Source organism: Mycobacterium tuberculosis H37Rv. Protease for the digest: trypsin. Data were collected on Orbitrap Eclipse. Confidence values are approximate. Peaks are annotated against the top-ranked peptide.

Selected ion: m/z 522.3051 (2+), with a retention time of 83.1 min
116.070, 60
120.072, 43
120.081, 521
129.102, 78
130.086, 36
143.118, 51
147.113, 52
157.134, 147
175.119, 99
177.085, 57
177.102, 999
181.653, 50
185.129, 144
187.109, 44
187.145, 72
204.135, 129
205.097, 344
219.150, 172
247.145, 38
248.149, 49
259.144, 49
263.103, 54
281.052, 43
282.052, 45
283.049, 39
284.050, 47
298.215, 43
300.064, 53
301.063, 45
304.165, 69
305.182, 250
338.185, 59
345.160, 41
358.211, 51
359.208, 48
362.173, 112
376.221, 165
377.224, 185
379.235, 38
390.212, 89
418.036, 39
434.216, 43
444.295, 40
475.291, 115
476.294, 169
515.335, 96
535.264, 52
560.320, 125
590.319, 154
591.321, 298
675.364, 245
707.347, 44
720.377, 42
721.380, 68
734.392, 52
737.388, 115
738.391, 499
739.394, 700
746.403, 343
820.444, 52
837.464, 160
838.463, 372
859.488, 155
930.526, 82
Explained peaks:
| m/z | ion |
|---|---|
| 175.12 | y1 |
| 444.30 | y4 |
| 515.34 | y5 |
| 675.36 | y6 |
| 338.19 | y6++ |
| 746.40 | y7 |
| 859.49 | y8 |
| 930.53 | y9 |
| 185.13 | b2 |
| 298.22 | b3 |
| 157.13 | a2 |
Candidate sequences:
1. LALAC[+57.0215]ALVGR - 99%
Formula: C45H82N14O12S
Theoretical neutral mass: 1042.5957 Da
Mass error: -0.1 ppm
Intensity explained: 17%
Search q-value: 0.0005
Protein's organism: Mycobacterium tuberculosis
Measured neutral mass: 1042.596 Da